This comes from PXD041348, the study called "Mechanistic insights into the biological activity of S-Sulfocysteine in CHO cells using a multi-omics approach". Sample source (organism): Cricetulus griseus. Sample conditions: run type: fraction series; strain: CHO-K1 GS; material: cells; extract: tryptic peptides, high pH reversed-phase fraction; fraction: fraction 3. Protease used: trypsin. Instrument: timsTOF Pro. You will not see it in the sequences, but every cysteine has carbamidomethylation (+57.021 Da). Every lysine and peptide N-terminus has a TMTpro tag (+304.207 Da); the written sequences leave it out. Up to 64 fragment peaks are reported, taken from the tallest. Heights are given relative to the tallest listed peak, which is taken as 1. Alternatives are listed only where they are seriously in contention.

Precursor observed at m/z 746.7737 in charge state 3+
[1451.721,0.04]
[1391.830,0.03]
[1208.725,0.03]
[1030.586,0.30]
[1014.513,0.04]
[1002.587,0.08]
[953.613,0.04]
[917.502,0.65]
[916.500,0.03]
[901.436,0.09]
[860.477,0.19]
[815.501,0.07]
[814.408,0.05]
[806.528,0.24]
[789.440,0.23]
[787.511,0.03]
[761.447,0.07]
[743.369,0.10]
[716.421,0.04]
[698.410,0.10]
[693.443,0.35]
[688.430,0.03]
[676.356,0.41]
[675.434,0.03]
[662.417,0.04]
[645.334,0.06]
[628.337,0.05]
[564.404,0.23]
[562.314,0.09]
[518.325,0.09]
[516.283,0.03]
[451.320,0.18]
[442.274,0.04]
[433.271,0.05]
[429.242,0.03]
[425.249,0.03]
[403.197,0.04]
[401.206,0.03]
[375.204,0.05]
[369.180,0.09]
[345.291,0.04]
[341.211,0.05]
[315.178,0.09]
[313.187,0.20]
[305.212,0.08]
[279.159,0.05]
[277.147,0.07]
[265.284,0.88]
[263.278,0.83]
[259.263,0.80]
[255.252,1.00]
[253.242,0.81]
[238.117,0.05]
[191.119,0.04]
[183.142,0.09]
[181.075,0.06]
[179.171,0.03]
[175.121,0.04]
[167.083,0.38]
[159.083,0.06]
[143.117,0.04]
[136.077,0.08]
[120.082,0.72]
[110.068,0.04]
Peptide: QENIAGIPSAFLELK
Match confidence: 99%
Modifications: only the fixed ones
Chemical formula: C90[13C]14H170N20[15N]4O29
Calculated monoisotopic mass: 2237.2917 Da
Precursor mass error: +3.4 ppm
Matched intensity: 37%
Observed mass: 2237.299 Da
Ions assigned:
[1451.721,0.04] <?>
[1391.830,0.03] <?>
[1208.725,0.03] <y8+>
[1030.586,0.30] <b7+>
[1014.513,0.04] <?>
[1002.587,0.08] <a7+>
[953.613,0.04] <?>
[917.502,0.65] <b6+>
[916.500,0.03] <?>
[901.436,0.09] <?>
[860.477,0.19] <b5+>
[815.501,0.07] <?>
[814.408,0.05] <?>
[806.528,0.24] <y4+>
[789.440,0.23] <b4+>
[787.511,0.03] <?>
[761.447,0.07] <a4+>
[743.369,0.10] <?>
[716.421,0.04] <y11-H2O++>
[698.410,0.10] <?>
[693.443,0.35] <y3+>
[688.430,0.03] <?>
[676.356,0.41] <b3+>
[675.434,0.03] <y3-H2O+>
[662.417,0.04] <?>
[645.334,0.06] <?>
[628.337,0.05] <?>
[564.404,0.23] <y2+>
[562.314,0.09] <b2+>
[518.325,0.09] <?>
[516.283,0.03] <PSAFL internal>
[451.320,0.18] <y1+>
[442.274,0.04] <?>
[433.271,0.05] <b1+>
[429.242,0.03] <?>
[425.249,0.03] <?>
[403.197,0.04] <PSAF internal>
[401.206,0.03] <?>
[375.204,0.05] <?>
[369.180,0.09] <?>
[345.291,0.04] <?>
[341.211,0.05] <?>
[315.178,0.09] <?>
[313.187,0.20] <?>
[305.212,0.08] <tag ion>
[279.159,0.05] <?>
[277.147,0.07] <?>
[265.284,0.88] <?>
[263.278,0.83] <?>
[259.263,0.80] <?>
[255.252,1.00] <?>
[253.242,0.81] <?>
[238.117,0.05] <?>
[191.119,0.04] <?>
[183.142,0.09] <?>
[181.075,0.06] <?>
[179.171,0.03] <?>
[175.121,0.04] <?>
[167.083,0.38] <?>
[159.083,0.06] <?>
[143.117,0.04] <?>
[136.077,0.08] <?>
[120.082,0.72] <imm. F>
[110.068,0.04] <?>